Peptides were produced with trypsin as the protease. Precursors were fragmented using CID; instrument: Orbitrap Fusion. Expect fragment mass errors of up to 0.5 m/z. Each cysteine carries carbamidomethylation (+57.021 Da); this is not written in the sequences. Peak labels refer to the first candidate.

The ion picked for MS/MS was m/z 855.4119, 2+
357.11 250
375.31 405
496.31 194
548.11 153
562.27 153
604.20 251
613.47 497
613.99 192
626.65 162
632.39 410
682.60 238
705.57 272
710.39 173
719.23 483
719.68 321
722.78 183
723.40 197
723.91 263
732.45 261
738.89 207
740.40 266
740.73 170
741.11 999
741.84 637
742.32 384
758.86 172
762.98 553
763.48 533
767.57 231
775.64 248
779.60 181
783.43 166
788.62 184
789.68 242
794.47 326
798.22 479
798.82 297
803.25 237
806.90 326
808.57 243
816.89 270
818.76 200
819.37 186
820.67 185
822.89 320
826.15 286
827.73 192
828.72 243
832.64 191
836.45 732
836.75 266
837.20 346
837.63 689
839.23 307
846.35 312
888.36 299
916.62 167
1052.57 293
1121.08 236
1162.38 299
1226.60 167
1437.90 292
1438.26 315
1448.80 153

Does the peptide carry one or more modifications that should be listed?
The answer is no.

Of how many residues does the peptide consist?
Residue count: 15.

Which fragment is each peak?
375.31 → y3 +ISR
632.39 → y5 +QE
888.36 → y7 +QK
613.47 → y10 2+ +SSY
1437.90 → y12 +PD
719.23 → y12 2+
762.98 → y13 2+ +S
1448.80 → b13
846.35 → precursor-H2O 2+

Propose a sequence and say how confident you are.
- ANSPDSSYQKQEISR (near certain)

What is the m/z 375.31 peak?
The signal at m/z 375.31 corresponds to y3, namely the last 3 residues (ISR), charge 1+.